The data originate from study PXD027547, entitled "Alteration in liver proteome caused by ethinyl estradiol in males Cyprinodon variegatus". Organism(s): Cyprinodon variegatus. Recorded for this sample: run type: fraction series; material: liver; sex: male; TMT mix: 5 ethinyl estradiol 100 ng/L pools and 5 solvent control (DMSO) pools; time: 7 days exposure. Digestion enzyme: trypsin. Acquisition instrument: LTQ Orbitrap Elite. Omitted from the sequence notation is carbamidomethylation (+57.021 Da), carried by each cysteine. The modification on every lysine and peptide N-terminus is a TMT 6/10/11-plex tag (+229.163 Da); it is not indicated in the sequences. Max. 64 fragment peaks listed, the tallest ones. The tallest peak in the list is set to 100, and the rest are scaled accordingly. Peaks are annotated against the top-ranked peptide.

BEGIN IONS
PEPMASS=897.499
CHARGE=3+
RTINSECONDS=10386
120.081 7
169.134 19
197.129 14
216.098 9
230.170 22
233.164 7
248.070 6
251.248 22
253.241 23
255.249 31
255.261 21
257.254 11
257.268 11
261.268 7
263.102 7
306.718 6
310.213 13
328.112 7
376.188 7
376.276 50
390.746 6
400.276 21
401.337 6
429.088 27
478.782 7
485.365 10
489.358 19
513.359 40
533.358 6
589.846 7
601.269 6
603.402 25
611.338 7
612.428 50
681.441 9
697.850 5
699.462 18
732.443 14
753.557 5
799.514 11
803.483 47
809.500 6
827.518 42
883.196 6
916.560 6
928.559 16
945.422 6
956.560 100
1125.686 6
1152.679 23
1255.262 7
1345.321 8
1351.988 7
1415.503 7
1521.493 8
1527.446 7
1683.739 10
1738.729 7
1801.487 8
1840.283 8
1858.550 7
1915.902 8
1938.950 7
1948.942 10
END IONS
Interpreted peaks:
Imm-F: 120.08
internal-PV-CO: 169.13
internal-PV: 197.13
internal-SQ: 216.10
intact tag: 230.17
internal-CS: 248.07
internal-FD: 263.10
internal-PVL: 310.21
internal-LFD: 376.19
y1+: 376.28
b2+: 400.28
a3+: 485.37
y2+: 489.36
b3+: 513.36
y3+: 603.40
b4+: 612.43
b5+: 699.46
y4+: 732.44
y5+: 803.48
b6-H2O+: 809.50
b6+: 827.52
y6+: 916.56
a7+: 928.56
b7+: 956.56
b9+: 1152.68
Interpretation: IGIVSQEPVLFDCSIAENIK [99%]
PTMs: only the fixed ones
Molecular formula: C115[13C]8H202N26[15N]2O36S
Matched intensity: 61%
Bonds covered: 13 of 19
Neutral mass: 2689.475 Da